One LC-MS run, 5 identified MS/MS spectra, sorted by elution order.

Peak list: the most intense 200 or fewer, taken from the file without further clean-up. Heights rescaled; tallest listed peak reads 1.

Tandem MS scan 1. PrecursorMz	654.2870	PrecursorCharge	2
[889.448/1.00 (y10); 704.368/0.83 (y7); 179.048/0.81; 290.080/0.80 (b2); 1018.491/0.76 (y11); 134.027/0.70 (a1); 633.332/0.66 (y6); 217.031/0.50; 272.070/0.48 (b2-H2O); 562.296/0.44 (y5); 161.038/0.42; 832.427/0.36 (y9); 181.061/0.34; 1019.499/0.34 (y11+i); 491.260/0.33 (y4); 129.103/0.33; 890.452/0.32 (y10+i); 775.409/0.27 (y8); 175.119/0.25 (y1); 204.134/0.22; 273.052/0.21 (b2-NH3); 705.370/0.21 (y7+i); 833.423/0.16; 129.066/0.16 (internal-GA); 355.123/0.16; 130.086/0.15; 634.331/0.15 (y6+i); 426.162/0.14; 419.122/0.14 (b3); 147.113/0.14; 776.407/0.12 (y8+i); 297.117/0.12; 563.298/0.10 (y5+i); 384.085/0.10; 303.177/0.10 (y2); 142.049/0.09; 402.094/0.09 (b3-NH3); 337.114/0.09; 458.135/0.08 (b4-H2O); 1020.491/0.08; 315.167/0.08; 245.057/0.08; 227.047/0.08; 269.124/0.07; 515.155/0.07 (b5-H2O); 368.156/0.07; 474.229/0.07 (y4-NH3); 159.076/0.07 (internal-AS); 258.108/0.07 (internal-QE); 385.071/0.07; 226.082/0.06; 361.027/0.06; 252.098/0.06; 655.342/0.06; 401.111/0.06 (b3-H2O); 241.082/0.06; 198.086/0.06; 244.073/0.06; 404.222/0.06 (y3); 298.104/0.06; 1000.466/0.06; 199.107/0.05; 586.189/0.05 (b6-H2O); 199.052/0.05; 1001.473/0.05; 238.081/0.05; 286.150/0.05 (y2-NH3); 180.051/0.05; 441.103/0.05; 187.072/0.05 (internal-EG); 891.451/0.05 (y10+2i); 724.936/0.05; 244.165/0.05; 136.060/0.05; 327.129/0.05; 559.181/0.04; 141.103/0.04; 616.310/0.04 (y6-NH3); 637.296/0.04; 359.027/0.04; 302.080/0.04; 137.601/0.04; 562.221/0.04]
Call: C[+58.0055]QEGGAAAASTQR
Confidence: 90%

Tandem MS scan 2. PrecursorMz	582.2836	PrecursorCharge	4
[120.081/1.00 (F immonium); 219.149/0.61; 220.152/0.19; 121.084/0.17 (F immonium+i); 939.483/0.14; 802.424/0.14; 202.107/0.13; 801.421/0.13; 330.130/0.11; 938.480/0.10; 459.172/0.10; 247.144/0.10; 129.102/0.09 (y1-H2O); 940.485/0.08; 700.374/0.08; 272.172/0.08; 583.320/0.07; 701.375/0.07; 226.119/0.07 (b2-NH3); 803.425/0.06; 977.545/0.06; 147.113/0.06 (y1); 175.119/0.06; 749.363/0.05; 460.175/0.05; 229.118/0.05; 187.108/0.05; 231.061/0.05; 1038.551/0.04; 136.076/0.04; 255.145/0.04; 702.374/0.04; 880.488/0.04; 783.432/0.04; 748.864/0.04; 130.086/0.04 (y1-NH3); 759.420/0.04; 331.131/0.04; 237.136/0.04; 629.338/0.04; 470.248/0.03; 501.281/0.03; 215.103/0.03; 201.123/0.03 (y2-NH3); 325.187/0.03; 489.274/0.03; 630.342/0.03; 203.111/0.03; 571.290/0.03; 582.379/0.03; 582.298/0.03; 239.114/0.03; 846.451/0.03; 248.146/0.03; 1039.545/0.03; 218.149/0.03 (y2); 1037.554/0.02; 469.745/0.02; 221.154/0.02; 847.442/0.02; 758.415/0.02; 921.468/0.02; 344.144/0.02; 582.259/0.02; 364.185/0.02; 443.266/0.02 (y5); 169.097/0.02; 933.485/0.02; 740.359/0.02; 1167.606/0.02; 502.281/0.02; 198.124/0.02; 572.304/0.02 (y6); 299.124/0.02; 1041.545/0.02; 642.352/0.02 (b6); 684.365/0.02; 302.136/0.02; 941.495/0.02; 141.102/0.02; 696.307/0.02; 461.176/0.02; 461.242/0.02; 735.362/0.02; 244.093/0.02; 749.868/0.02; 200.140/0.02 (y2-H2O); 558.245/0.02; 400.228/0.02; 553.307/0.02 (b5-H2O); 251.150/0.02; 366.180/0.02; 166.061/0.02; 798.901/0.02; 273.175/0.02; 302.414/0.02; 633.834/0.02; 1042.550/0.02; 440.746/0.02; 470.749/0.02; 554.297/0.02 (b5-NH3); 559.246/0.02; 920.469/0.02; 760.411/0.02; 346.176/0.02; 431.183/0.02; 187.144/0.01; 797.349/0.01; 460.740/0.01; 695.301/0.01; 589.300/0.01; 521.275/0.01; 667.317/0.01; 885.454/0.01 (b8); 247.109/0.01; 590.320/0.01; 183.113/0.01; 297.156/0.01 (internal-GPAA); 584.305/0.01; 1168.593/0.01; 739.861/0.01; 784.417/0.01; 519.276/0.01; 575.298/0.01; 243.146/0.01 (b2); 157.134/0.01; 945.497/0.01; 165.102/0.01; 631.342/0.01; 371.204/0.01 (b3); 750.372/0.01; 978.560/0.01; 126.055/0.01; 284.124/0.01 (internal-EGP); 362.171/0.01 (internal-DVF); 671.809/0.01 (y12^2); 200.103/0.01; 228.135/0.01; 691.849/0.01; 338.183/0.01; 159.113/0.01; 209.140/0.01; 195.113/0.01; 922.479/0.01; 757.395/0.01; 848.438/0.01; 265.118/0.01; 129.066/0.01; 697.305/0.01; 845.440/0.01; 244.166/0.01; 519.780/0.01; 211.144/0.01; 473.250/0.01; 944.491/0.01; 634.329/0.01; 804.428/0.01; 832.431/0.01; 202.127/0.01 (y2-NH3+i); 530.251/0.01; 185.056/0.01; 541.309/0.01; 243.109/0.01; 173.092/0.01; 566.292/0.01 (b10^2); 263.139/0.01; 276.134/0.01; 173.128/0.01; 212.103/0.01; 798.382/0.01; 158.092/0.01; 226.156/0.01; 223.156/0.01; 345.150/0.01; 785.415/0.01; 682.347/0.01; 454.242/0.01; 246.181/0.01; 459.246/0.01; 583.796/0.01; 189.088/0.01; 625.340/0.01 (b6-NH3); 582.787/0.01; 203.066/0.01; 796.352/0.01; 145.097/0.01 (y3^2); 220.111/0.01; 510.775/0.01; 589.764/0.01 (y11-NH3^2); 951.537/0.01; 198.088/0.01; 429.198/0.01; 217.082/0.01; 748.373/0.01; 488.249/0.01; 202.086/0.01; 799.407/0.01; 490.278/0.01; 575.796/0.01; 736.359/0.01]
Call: KNQVTAQDVFQDNHEEGPAAK
Confidence: 90%
Formula: C98H152N30O36

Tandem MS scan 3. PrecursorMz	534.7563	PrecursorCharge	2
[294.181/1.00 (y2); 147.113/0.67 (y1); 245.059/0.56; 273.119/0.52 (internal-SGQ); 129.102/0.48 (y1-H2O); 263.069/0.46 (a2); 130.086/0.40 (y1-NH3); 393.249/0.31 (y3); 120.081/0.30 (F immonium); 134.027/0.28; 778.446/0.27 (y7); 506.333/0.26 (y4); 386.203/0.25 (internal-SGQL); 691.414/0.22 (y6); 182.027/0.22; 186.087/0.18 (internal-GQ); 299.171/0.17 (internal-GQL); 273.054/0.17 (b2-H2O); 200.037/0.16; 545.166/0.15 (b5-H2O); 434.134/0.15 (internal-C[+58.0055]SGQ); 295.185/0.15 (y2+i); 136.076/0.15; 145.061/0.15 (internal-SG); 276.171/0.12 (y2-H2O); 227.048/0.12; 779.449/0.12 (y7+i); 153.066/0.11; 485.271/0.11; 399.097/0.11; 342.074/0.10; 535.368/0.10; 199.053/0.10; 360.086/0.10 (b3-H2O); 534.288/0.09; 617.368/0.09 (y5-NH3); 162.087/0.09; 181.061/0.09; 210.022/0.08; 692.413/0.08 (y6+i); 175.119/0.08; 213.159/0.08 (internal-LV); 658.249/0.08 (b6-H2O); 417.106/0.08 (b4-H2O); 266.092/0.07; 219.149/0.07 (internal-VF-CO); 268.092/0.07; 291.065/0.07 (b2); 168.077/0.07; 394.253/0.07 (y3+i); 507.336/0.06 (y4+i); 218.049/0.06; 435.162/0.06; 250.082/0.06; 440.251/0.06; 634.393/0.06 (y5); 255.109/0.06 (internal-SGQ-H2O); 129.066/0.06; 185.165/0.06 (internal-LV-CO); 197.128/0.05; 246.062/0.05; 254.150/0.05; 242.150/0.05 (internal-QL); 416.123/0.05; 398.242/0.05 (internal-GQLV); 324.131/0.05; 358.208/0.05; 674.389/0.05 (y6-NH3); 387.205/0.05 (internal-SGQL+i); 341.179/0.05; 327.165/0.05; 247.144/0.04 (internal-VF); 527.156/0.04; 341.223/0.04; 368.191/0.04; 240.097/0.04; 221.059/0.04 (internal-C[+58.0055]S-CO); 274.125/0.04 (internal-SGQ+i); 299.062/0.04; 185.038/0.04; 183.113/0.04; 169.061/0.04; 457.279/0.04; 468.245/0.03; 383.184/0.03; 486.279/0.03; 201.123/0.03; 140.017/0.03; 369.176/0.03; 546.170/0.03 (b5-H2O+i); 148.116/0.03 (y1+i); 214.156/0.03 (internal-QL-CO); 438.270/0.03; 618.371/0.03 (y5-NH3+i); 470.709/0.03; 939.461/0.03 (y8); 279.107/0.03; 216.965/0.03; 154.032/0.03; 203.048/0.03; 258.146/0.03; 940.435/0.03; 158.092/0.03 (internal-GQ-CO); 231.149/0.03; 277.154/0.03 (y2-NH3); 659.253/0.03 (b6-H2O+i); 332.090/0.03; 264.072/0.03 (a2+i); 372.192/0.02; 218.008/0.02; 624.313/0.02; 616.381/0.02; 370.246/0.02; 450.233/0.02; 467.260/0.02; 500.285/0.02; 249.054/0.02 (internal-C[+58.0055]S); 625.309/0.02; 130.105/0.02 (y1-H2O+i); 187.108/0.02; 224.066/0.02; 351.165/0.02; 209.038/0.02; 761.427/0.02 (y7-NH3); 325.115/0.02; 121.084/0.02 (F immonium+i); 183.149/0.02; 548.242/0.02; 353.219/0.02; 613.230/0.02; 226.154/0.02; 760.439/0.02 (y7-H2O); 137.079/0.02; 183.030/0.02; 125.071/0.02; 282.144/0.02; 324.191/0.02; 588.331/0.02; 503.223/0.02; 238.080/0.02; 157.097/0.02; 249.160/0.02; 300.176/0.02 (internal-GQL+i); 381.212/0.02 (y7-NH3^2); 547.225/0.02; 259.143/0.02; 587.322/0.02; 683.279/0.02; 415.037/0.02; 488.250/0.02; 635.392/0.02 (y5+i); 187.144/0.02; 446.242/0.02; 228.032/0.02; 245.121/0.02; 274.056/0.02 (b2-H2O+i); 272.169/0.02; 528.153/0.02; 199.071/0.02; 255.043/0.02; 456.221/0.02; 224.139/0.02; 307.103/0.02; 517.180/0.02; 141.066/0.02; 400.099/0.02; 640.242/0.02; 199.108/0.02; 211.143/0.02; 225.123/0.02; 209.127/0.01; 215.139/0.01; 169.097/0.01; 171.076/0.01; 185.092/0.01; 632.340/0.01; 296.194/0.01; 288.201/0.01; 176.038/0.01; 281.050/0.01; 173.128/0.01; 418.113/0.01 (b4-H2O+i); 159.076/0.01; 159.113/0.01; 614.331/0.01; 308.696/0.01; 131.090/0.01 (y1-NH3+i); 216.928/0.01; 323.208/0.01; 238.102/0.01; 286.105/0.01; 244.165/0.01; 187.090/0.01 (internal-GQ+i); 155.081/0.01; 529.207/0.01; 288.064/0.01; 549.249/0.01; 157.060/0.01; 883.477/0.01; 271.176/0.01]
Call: EC[+58.0055]SGQLVFK
Confidence: 90%

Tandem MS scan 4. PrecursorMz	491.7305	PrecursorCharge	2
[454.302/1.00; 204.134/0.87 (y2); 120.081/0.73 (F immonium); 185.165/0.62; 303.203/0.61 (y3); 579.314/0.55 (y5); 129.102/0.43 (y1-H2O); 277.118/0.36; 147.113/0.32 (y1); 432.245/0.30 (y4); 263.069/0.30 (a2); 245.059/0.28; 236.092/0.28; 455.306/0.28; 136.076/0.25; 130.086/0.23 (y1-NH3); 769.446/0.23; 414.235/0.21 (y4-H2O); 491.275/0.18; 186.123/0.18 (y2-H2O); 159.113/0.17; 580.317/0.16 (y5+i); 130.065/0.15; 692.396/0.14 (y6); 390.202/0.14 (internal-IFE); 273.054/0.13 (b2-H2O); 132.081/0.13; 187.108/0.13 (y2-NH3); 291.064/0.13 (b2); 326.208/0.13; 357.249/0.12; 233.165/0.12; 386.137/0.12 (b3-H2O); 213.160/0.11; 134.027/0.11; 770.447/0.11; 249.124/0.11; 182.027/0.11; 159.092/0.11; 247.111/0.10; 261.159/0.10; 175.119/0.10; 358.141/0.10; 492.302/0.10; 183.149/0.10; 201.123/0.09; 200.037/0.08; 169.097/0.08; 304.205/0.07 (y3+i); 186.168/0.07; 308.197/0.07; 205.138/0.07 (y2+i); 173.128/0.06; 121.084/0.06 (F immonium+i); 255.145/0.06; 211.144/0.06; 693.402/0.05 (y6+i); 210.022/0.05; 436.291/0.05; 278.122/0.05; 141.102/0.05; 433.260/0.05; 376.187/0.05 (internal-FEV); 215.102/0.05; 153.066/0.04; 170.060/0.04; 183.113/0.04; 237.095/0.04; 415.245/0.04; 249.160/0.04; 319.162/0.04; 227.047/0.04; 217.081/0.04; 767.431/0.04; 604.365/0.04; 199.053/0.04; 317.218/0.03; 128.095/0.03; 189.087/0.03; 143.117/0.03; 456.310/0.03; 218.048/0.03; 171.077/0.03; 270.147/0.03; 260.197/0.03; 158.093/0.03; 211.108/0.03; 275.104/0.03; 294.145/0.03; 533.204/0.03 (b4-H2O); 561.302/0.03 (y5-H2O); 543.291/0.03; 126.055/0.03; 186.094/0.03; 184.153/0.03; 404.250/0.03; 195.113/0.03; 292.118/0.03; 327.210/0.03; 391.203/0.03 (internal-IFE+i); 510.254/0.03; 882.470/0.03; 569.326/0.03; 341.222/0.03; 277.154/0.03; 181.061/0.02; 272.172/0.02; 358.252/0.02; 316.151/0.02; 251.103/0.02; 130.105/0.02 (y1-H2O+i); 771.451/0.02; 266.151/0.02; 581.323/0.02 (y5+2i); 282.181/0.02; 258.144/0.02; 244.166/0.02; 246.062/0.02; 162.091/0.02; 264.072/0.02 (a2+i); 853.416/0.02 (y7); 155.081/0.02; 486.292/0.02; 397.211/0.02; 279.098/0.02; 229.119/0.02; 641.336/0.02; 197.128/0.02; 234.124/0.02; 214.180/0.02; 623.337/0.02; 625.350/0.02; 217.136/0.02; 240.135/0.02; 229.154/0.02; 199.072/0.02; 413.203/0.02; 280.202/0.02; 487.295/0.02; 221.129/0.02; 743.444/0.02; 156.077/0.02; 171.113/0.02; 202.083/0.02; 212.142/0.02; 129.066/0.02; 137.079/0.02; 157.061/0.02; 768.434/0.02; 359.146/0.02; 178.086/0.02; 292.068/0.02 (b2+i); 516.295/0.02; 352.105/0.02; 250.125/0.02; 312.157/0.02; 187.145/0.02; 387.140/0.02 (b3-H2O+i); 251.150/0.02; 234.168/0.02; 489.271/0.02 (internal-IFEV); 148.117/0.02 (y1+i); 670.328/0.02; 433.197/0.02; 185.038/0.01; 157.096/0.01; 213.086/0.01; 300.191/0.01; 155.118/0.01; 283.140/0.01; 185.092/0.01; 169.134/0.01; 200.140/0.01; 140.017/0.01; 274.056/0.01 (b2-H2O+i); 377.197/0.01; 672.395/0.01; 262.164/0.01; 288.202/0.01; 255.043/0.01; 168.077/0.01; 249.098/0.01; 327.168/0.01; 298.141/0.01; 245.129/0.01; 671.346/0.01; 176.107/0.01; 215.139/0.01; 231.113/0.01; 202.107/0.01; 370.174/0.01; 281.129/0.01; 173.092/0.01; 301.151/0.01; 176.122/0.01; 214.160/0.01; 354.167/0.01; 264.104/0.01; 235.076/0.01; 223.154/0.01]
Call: EC[+58.0055]IFEVGK
Confidence: 90%

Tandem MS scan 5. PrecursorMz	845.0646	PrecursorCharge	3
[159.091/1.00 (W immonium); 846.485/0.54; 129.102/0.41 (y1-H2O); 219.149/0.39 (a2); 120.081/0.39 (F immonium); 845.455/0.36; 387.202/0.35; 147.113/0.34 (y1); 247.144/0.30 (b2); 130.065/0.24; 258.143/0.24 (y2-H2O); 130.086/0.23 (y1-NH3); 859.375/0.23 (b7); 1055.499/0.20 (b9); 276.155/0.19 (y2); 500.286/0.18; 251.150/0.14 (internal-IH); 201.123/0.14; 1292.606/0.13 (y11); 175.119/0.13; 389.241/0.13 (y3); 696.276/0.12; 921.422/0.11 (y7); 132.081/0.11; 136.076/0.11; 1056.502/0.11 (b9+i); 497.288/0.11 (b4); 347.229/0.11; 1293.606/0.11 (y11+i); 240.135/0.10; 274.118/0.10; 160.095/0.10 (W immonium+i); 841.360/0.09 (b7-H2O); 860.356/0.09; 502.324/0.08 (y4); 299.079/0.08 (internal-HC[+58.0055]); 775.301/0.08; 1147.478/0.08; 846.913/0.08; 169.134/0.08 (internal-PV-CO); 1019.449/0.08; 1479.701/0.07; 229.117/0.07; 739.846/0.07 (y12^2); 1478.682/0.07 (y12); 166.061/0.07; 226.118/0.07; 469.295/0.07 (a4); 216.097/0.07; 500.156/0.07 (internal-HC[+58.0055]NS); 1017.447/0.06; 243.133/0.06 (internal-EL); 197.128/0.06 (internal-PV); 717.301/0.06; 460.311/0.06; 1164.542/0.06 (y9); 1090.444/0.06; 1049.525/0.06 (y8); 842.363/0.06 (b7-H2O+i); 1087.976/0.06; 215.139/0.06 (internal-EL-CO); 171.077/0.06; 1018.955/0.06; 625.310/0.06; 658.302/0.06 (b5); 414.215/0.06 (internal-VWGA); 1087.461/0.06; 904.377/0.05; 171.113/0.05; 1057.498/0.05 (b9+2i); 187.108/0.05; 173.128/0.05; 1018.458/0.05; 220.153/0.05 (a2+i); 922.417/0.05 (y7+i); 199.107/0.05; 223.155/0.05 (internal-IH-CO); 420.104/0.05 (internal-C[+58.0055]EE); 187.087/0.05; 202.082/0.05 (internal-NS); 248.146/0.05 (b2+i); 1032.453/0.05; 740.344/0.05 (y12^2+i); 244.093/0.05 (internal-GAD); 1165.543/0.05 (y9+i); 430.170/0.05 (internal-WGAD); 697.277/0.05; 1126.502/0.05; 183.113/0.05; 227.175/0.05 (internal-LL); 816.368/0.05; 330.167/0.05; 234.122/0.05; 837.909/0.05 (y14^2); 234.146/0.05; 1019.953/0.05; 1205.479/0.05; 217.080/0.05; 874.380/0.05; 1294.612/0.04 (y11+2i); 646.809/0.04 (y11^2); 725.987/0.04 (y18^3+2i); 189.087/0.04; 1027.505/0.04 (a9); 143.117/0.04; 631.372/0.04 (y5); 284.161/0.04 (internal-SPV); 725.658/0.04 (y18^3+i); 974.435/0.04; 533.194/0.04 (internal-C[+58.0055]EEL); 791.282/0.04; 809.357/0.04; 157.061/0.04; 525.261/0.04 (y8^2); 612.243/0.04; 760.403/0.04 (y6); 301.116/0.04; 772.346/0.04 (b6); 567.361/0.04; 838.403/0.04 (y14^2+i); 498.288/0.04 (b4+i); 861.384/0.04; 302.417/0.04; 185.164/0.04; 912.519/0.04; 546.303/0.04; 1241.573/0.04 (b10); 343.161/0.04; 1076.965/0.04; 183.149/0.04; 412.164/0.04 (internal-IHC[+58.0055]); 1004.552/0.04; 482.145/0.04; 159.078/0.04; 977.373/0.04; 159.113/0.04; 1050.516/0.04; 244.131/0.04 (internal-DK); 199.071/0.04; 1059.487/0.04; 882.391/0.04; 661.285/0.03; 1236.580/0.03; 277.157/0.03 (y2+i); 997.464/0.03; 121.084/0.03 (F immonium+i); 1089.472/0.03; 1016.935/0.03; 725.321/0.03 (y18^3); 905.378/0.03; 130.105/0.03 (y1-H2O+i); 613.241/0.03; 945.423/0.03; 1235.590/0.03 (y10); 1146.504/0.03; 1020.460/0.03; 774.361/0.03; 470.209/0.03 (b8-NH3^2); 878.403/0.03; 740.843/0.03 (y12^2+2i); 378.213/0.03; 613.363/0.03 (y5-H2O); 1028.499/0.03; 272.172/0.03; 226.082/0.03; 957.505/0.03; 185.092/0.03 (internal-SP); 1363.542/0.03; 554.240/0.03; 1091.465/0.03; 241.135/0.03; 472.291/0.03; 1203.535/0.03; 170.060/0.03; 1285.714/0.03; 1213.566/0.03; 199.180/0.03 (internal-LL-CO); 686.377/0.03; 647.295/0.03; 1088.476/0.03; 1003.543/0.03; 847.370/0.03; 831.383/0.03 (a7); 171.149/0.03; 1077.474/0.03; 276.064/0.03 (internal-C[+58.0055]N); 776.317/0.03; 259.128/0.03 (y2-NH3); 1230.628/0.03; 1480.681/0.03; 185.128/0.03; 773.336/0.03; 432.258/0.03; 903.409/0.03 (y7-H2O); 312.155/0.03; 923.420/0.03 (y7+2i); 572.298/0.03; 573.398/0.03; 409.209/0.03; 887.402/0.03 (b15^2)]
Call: FVIHC[+58.0055]NSPVWGADKC[+58.0055]EELLEK
Confidence: 90%

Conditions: Sample origin: Mus musculus. Sample details: strain: E14 embryonic stem cells; material: cells; treatment: bait: 3HA-Ssrp1; extract: anti-HA immunoprecipitation. Proteolytic enzyme: trypsin. MS instrument: Q Exactive | fragmentation: HCD.